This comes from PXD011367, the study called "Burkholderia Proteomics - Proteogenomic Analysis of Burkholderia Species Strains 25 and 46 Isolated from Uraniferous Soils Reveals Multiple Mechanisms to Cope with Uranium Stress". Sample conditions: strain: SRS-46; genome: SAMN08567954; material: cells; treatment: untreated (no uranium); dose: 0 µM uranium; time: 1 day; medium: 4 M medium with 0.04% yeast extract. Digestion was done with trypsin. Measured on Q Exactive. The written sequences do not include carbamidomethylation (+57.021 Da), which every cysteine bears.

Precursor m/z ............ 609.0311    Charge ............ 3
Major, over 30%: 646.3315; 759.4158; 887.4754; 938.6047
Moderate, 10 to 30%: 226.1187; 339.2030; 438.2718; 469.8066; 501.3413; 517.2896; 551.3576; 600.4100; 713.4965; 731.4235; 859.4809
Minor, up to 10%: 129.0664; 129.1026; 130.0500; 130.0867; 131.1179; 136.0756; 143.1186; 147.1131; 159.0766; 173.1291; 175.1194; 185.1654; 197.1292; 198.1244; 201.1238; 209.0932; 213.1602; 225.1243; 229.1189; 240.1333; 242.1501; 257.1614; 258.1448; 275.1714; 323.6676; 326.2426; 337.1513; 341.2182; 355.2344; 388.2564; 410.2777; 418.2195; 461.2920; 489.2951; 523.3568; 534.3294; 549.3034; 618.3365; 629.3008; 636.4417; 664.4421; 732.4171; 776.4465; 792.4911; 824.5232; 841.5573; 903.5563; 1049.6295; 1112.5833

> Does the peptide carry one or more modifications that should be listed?
No modification to report.

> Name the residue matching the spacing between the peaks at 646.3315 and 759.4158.
Here the gap is 113.0843, a match for leucine or isoleucine (L/I) with its residue mass of 113.0841.

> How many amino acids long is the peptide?
The peptide has 15 residues.

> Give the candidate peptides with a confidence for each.
RFNVEIQPQLVLLQK, 0.99

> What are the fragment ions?
147.1131: y1
275.1714: y2
388.2564: y3
501.3413: y4
600.4100: y5
713.4965: y6
841.5573: y7
938.6047: y8
469.8066: y8 2+
418.2195: b3
517.2896: b4
646.3315: b5
323.6676: b5 2+
759.4158: b6
887.4754: b7
1112.5833: b9
129.1026: y1-H2O
130.0867: y1-NH3
257.1614: y2-H2O
258.1448: y2-NH3
824.5232: y7-NH3
461.2920: y8-NH3 2+
1049.6295: y9-NH3
629.3008: b5-NH3
489.2951: a4
618.3365: a5
731.4235: a6
859.4809: a7
185.1654: int LV-CO
198.1244: int QP-CO
201.1238: int VE-CO
213.1602: int LV
226.1187: int QP
229.1189: int VE
242.1501: int IQ
326.2426: int LVL
339.2030: int IQP
341.2182: int QLV
355.2344: int LLQ
438.2718: int PQLV
551.3576: int PQLVL
664.4421: int PQLVLL

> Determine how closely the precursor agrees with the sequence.
Expected m/z 609.0280; deviation +5.1 ppm.

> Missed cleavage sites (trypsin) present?
1 skipped, after R1.

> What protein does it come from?
Probable protein kinase UbiB (ubiB, A0AAE8NG35, Burkholderia cepacia), residues 390 to 404 (other genes whose proteins hold it: 1).

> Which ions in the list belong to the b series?
b3, b4, b5, b6, b7 and b9.